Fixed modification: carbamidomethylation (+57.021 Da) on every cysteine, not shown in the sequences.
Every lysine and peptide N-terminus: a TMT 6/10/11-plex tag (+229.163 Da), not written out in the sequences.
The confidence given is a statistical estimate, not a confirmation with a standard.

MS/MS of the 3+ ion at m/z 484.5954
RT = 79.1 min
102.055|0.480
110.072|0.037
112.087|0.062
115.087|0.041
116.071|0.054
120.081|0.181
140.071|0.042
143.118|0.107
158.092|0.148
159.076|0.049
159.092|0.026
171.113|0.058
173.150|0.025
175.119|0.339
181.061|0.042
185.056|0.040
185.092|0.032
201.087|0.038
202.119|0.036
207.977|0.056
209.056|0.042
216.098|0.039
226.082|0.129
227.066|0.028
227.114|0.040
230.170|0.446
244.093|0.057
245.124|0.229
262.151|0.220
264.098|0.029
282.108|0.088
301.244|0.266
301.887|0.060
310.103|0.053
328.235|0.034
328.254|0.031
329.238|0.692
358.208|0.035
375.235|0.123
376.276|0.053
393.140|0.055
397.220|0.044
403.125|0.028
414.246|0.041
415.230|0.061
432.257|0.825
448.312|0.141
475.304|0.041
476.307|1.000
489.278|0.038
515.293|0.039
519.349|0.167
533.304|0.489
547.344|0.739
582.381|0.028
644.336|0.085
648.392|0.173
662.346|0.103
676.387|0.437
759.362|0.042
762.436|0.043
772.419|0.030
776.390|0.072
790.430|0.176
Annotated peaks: 175.119 [y1], 262.151 [y2], 375.235 [y3], 432.257 [y4], 533.304 [y5], 662.346 [y6], 776.390 [y7], 329.238 [b1], 476.307 [b2], 547.344 [b3], 676.387 [b4], 790.430 [b5], 158.092 [y1-NH3], 245.124 [y2-NH3], 358.208 [y3-NH3], 414.246 [y4-H2O], 415.230 [y4-NH3], 515.293 [y5-H2O], 644.336 [y6-H2O], 759.362 [y7-NH3], 772.419 [b5-H2O], 301.244 [a1], 448.312 [a2], 519.349 [a3], 648.392 [a4], 762.436 [a5], 143.118 [internal GL-CO], 159.076 [internal TG], 171.113 [internal GL], 201.087 [internal AE], 216.098 [internal EN-CO], 226.082 [internal EN-H2O], 244.093 [internal EN], 102.055 [immonium E], 112.087 [immonium R-NH3], 120.081 [immonium F], 230.170 [cleaved tag]
Call: VFAENETGLSR (prob. 99%)
Mods: only the fixed ones
Molecular formula: C60[13C]4H103N16[15N]O21
Precursor error: +1.7 ppm
Share of listed intensity explained: 88%
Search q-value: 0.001
Organism: Mus musculus
Order not shown by the fragments: none

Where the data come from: The sample originates from Mus musculus. The study examines sex differences in mouse heart proteomes across the genetically diverse Collaborative Cross founder strains, in four core genotypes mice separating hormonal from chromosomal effects, and in embryonic day 9.5 hearts. Adult hearts were quantified with TMT 10-plex sets mixing sexes and strains or genotypes; embryonic hearts were analysed label-free. The sample: material: heart; mixed conditions: sexes and strains or genotypes in one TMT set; fraction: 3. For digestion, trypsin was used. Instrument used: Q Exactive HF. Fragmentation used: HCD.